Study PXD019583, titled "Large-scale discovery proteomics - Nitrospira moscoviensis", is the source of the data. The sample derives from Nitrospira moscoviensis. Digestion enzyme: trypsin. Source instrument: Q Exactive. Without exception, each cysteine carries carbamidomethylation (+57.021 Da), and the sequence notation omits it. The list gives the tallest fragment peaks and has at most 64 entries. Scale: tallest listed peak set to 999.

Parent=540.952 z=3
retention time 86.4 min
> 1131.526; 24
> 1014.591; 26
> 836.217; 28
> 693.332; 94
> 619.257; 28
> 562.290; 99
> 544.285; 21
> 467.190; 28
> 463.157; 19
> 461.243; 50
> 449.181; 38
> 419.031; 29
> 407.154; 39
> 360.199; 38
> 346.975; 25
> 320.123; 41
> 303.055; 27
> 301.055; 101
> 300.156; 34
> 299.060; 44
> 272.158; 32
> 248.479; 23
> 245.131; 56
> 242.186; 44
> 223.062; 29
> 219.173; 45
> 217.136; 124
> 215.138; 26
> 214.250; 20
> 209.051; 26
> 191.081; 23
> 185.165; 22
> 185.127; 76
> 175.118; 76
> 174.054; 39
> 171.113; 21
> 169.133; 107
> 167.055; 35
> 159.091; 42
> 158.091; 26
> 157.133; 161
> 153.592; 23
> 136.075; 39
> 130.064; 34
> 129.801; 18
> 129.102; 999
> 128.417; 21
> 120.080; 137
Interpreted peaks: 175.118 y1 +R, 360.199 y3 +GQ, 461.243 y4 +T, 562.290 y5 +T, 693.332 y6 +M, 245.131 b2 +IM, 544.285 b5 +LGE, 158.091 y1-NH3, 217.136 a2
Candidate sequences:
1) IMLGELGTLMTTGQR (prob. 99%)
Mods: none
Elemental formula: C68H121N19O22S2
Theoretical neutral mass: 1619.8375 Da
Explained intensity: 18%
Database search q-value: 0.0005
Source protein: Epimerase family protein YfcH (NITMOv2_0139, A0A0K2G6U5)
Species: Nitrospira moscoviensis
Precursor neutral mass: 1619.834 Da
Stretches of unproven order: I1-M2, L3-E5, L6-L9, G13-Q14